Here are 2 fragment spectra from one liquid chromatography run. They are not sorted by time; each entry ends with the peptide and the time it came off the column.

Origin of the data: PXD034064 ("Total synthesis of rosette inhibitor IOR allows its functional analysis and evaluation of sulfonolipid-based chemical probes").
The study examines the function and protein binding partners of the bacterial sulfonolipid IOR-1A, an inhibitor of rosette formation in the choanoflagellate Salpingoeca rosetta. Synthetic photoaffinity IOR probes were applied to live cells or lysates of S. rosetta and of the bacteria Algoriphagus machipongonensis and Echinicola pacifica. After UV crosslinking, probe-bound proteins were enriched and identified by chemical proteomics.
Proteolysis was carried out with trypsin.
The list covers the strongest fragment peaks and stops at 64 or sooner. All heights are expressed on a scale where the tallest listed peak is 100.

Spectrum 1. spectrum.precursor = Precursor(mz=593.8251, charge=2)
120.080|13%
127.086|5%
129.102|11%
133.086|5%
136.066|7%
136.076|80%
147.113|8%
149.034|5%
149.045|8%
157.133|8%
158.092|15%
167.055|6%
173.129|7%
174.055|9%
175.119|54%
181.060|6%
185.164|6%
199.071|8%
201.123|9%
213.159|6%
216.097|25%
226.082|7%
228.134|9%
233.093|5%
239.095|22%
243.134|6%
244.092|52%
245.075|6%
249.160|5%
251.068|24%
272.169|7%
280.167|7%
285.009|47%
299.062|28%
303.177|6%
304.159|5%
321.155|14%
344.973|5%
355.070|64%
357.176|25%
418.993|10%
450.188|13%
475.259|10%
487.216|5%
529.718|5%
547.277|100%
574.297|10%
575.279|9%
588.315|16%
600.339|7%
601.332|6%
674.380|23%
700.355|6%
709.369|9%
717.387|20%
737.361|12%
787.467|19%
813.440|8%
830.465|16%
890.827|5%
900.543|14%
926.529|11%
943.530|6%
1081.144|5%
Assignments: y1+ (175.119) | y2+ (304.159) | y3+ (475.259) | y5+ (717.387) | y6+ (830.465) | b2+ (244.092) | b3+ (357.176) | y1-NH3+ (158.092) | y5-NH3+ (700.355) | y6-NH3+ (813.440) | y7-NH3+ (926.529) | b2-H2O+ (226.082) | a2+ (216.097)
Putative peptide: NELIEIK[Carbamyl]ER
ID confidence: 0.90
Runners-up: none close
RT: 52.4 min

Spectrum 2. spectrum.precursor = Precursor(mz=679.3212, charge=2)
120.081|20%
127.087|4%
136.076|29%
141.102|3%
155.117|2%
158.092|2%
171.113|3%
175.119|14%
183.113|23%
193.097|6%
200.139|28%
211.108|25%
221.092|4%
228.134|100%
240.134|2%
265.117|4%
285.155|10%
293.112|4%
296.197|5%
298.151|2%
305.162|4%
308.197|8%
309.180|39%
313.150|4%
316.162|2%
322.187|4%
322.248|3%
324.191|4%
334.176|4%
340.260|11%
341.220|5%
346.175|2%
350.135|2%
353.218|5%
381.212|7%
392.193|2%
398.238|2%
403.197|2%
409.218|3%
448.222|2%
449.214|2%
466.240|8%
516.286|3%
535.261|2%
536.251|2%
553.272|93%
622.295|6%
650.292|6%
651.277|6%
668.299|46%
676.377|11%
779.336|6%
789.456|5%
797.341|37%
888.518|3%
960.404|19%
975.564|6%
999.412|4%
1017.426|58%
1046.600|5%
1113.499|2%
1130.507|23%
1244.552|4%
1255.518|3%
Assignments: y1+ (175.119) | y2+ (322.187) | y3+ (409.218) | y4+ (466.240) | y5+ (553.272) | y6+ (668.299) | y7+ (797.341) | y8+ (960.404) | y9+ (1017.426) | y10+ (1130.507) | y11+ (1244.552) | b2+ (228.134) | b3+ (341.220) | b4+ (398.238) | y1-NH3+ (158.092) | y2-NH3+ (305.162) | y3-NH3+ (392.193) | y4-NH3+ (449.214) | y5-H2O+ (535.261) | y5-NH3+ (536.251) | y6-H2O+ (650.292) | y6-NH3+ (651.277) | y7-H2O+ (779.336) | y9-H2O+ (999.412) | b2-NH3+ (211.108) | b3-NH3+ (324.191) | b4-NH3+ (381.212) | a2+ (200.139) | internal LG (171.113) | internal GY-CO (193.097) | internal GY (221.092) | internal YE-CO (265.117) | internal NLG (285.155) | internal YE (293.112) | internal LGY (334.176) | internal GYE (350.135) | internal NLGY (448.222) | immonium F (120.081) | immonium Y (136.076)
Putative peptide: LNLGYEN[Deamidated]SGSFR
ID confidence: 0.99
Runners-up: none close
RT: 57.6 min